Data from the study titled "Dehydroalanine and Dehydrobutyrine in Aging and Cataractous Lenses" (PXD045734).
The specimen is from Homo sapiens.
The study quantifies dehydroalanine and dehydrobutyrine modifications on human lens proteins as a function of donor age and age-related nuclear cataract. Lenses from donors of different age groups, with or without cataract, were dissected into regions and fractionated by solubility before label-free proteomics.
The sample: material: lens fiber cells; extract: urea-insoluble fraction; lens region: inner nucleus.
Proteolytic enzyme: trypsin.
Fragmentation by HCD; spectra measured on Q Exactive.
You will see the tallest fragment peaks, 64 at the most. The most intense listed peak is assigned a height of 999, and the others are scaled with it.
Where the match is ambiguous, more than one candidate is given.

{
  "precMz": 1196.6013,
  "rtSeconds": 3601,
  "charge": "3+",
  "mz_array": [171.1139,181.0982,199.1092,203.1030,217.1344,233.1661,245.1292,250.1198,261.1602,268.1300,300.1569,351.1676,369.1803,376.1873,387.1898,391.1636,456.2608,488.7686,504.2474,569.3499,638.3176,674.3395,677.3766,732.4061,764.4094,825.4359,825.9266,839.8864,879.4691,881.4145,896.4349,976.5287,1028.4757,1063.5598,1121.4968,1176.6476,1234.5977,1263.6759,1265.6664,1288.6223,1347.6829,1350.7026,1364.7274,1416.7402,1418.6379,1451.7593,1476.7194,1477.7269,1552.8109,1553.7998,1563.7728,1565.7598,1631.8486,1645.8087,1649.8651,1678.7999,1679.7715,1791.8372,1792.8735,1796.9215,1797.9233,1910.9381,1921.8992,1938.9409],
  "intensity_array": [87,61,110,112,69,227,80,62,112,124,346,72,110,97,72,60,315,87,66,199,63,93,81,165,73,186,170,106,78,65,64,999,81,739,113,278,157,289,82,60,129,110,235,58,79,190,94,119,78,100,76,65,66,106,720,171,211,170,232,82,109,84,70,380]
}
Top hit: LFDQFFGEHLLESDLFPTSTSLSPFYLRPPS
Chance of being right: 99%
Mods: none
Elemental formula: C170H243N37O49
Calculated monoisotopic mass: 3586.7660 Da
Precursor mass error: +4.5 ppm
Protein match: Alpha-crystallin B chain (CRYAB, P02511)
Taxon: Homo sapiens
Observed mass: 3586.782 Da
Order not shown by the fragments: L1-F2, F5-H9, P30-S31
Fragment assignments: 171.1139 is int(PT-CO); 181.0982 is int(PT-H2O); 199.1092 is int(PT); 203.1030 is y2; 217.1344 is int(FP-CO); 233.1661 is a2; 245.1292 is int(FP); 261.1602 is b2; 300.1569 is y3; 376.1873 is b3; 387.1898 is int(PTST); 391.1636 is int(FDQ); 456.2608 is y4; 488.7686 is y8++; 504.2474 is b4; 569.3499 is y5; 674.3395 is b11++; 677.3766 is int(PFYLR); 732.4061 is y6; 825.4359 is y15++; 839.8864 is b14++; 879.4691 is y7; 896.4349 is b15++; 976.5287 is y8; 1063.5598 is y9; 1121.4968 is b9; 1176.6476 is y10; 1234.5977 is b10; 1263.6759 is y11; 1347.6829 is b11; 1364.7274 is y12; 1451.7593 is y13; 1476.7194 is b12; 1477.7269 is b12 isotope; 1552.8109 is y14; 1563.7728 is b13; 1631.8486 is y15-H2O; 1649.8651 is y15; 1678.7999 is b14; 1796.9215 is y16; 1797.9233 is y16 isotope; 1910.9381 is a16; 1921.8992 is b16-NH3; 1938.9409 is b16